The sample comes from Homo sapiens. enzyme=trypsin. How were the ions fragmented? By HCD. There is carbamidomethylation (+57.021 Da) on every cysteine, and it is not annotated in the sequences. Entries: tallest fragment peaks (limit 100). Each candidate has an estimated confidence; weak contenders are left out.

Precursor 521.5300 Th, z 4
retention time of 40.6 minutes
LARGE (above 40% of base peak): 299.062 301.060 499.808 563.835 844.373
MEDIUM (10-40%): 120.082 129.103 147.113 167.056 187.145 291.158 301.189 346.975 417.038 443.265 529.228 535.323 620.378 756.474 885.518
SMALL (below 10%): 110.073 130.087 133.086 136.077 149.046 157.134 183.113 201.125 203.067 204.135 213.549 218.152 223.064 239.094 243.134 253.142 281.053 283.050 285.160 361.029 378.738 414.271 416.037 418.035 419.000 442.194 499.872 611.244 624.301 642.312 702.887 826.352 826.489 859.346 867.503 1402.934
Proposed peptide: SPQESLSDLGAIESLRVPGK, 90%
Calculated mass: 2082.0957 Da | Mass error: -2.3 ppm | Share of listed intensity explained: 52% | Bonds covered: 12 of 19 | Protein's organism: Homo sapiens | Neutral mass: 2082.091 Da | Order not shown by the fragments: S1-E4, S7-D8, S14-V17
Fragment annotation:
m/z 129.103: y1-H2O
m/z 130.087: y1-NH3
m/z 147.113: y1
m/z 183.113: internal SL-H2O
m/z 201.125: internal SL
m/z 203.067: internal SD
m/z 204.135: y2
m/z 243.134: internal IE
m/z 285.160: a3
m/z 301.189: y3
m/z 378.738: y7^2
m/z 442.194: b4
m/z 443.265: y8^2
m/z 499.808: y9^2
m/z 529.228: b5
m/z 535.323: y10^2
m/z 563.835: y11^2
m/z 620.378: y12^2
m/z 624.301: b6-H2O
m/z 642.312: b6
m/z 756.474: y7
m/z 844.373: b8
m/z 867.503: y8-H2O
m/z 885.518: y8